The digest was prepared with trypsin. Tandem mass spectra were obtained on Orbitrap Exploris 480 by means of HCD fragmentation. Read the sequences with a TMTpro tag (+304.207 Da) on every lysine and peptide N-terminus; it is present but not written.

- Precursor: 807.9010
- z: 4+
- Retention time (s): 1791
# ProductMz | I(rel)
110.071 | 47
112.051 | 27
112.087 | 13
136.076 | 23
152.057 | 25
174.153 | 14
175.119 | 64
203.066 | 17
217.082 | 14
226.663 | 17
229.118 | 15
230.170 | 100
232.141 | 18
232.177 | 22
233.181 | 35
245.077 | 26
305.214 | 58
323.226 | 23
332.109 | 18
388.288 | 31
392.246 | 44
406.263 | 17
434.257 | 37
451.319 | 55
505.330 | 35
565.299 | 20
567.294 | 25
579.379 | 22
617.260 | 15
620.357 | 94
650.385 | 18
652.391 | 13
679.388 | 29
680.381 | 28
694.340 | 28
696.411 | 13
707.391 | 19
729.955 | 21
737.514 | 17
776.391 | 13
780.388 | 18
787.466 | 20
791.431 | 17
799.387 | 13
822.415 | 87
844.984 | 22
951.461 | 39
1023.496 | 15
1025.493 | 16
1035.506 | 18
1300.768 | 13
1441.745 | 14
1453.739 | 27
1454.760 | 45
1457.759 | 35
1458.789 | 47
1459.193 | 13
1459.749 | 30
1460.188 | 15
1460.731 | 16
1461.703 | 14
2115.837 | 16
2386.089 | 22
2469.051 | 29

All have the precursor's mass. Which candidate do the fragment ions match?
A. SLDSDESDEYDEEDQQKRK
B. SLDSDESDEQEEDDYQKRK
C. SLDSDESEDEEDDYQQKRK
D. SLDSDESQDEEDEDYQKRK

Result: C, SLDSDESEDEEDDYQQKRK. Compare the matched b and y ions: 7 for A, 7 for B, 10 for C and 7 for D.

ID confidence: 0.99
Fragment ions: 112.087 imm R-NH3, 136.076 imm Y, 305.214 intact tag, 332.109 internal SDE, 392.246 b1, 451.319 y1, 505.330 b2, 620.357 b3, 707.391 b4, 729.955 y6^2, 787.466 y7^2, 822.415 b5, 844.984 y8^2, 951.461 b6